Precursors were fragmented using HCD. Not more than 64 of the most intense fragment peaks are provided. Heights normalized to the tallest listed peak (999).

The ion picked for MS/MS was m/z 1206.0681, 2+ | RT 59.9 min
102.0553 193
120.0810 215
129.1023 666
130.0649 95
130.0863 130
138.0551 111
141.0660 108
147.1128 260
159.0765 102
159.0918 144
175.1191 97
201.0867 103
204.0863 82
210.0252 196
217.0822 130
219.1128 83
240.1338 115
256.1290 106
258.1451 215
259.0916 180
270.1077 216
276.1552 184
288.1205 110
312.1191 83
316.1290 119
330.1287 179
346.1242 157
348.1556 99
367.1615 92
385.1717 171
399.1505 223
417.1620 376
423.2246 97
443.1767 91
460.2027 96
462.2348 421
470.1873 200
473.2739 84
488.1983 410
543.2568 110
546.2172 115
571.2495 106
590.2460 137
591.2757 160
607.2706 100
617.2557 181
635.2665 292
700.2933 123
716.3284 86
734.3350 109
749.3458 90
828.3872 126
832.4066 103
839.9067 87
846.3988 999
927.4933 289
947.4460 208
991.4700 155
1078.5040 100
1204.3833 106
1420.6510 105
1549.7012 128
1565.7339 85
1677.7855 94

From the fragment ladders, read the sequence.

The 2+ precursor ion, m/z 1206.0681, has neutral mass 2410.122 Da.

y series, C-terminal end first, starting from the mass of water plus a proton (19.018):
y1 147.1128: +128.0950 = K
y2 276.1552: +129.0424 = E
y3 462.2348: +186.0796 = W
y4 591.2757: +129.0409 = E
y6 749.3458: +158.0701 = a gap that fits A + S, or G + T (order open)
y7 846.3988: +97.0530 = P
y8 947.4460: +101.0472 = T
y(n) 1420.6510: +473.2050 = an unassigned stretch
y(n) 1549.7012: +129.0502 = E
y(n) 1677.7855: +128.0843 = K
Spacing between the final y ion and MH+: 733.34 = an unassigned stretch

The b series goes from the N-terminus, and its starting value is a proton (1.007):
b2 159.0765: +158.0692 = a gap that fits A + S, or G + T (order open)
b3 288.1205: +129.0440 = E
b4 417.1620: +129.0415 = E
b5 488.1983: +71.0363 = A
b6 635.2665: +147.0682 = F
b7 734.3350: +99.0685 = V
b9 991.4700: +257.1350 = a gap that fits A + W, or E + K, or R + T (order open)
b10 1078.5040: +87.0340 = S
b(n) 1565.7339: +487.2299 = an unassigned stretch

Across the two ladders, b 1078.5040 to the complement of y 947.4460: 386.19 = an unassigned stretch

The steps fix [158.0692 Da]EEAFVKES[386.19 Da]TP[158.0701 Da]EWEK, where a mass stands for residues that they leave open.

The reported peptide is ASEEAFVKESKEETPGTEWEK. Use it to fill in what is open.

- AS: calculated 158.069, observed 158.0692
- KEE: calculated 386.180, observed 386.19
- GT: calculated 158.069, observed 158.0701
Its calculated mass is 2410.118 Da, and the precursor gives 2410.122.

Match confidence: 99%
Fragment matches:
102.0553  E immonium
120.0810  F immonium
129.1023  y1-H2O
130.0863  y1-NH3
141.0660  b2-H2O
147.1128  y1
159.0765  b2
159.0918  W immonium
201.0867  internal EA
217.0822  internal SE
219.1128  internal AF
256.1290  internal TPG
258.1451  y2-H2O
259.0916  internal EE
270.1077  b3-H2O
276.1552  y2
288.1205  b3
312.1191  internal EEA-H2O
316.1290  internal EW
330.1287  internal EEA
346.1242  internal SEE
348.1556  internal EAF
385.1717  internal ETPG
399.1505  b4-H2O
417.1620  b4
460.2027  a5
462.2348  y3
470.1873  b5-H2O
473.2739  internal KESK
488.1983  b5
546.2172  internal TEWE
571.2495  internal PGTEW
591.2757  y4
607.2706  a6
617.2557  b6-H2O
635.2665  b6
700.2933  internal PGTEWE
716.3284  b7-H2O
734.3350  b7
749.3458  y6
828.3872  y7-H2O
846.3988  y7
947.4460  y8
991.4700  b9
1078.5040  b10
1420.6510  y12
1549.7012  y13
1565.7339  b14
1677.7855  y14